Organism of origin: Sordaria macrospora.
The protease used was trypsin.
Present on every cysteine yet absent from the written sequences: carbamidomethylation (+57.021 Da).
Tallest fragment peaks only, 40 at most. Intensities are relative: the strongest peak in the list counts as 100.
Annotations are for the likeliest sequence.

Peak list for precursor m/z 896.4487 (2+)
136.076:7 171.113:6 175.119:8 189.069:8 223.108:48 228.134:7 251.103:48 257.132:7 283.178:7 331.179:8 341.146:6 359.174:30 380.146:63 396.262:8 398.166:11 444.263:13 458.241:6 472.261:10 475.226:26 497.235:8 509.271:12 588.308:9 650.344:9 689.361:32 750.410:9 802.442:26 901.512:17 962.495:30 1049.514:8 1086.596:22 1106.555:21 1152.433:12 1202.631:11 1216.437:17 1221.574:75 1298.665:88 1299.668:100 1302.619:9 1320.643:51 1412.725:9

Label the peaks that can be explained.
509.271 y4+, 750.410 y6+ +QL, 962.495 y8+ +PD, 1049.514 y9+ +S, 1106.555 y10+ +G, 1221.574 y11+ +N(+0.98), 1320.643 y12+ +V, 189.069 b2+ +GM, 359.174 b4+ +IG, 472.261 b5+ +I, 1302.619 y12-H2O+, 331.179 a4+, 444.263 a5+, 341.146 internal-PDQ, 136.076 imm Y

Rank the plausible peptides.
  GMIGIVN(+0.98)GSPDQLAQYK, firm, 99%

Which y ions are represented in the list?
y4, y6, y8, y9, y10, y11 and y12.

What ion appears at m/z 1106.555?
The peak at m/z 1106.555 is assigned to y10+, which represents the last 10 residues (GSPDQLAQYK), charge 1+.